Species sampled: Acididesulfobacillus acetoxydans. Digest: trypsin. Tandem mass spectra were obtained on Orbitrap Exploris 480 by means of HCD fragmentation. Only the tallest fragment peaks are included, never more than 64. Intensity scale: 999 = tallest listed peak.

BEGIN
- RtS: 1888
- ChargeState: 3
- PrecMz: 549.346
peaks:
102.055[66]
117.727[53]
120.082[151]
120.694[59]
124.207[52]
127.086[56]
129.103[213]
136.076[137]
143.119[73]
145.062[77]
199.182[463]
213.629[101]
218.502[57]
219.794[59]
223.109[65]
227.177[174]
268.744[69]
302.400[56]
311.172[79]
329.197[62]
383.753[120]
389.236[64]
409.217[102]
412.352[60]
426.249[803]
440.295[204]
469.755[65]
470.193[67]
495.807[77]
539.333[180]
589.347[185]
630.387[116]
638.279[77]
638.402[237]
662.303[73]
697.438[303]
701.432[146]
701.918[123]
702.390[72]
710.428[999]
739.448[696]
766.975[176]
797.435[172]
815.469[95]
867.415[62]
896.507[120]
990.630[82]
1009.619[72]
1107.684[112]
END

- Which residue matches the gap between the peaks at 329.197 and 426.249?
  The interval measures 97.052 and matches proline (P), residue mass 97.053.

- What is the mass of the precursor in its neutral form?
  Mass (neutral) 1645.016 Da, computed as (m/z − 1.00728) × 3.

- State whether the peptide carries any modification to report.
  No, none to report.

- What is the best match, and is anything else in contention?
  LLSLRNPLTVLPGPR
Match probability: 99%

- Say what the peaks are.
  a2 (199.18) | y4^2 (213.63) | b2 (227.18) | y3 (329.20) | b7-NH3^2 (389.24) | y4-NH3 (409.22) | y4 (426.25) | b9-H2O^2 (495.81) | y5 (539.33) | y6 (638.40) | b6 (697.44) | y13-H2O^2 (701.43) | y13-NH3^2 (701.92) | y13^2 (710.43) | y7 (739.45) | y14^2 (766.98) | b9-H2O (990.63) | b10 (1107.68)

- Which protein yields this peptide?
  Sporulation stage II protein D, amidase enhancer LytB N-terminal (DEACI_2348, A0A8S0WYU4), residues 355 to 369.

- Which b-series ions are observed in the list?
  b2, b6 and b10.

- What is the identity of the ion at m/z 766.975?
  The peak at m/z 766.975 belongs to y14^2, i.e. the last 14 residues (LSLRNPLTVLPGPR), charge 2+.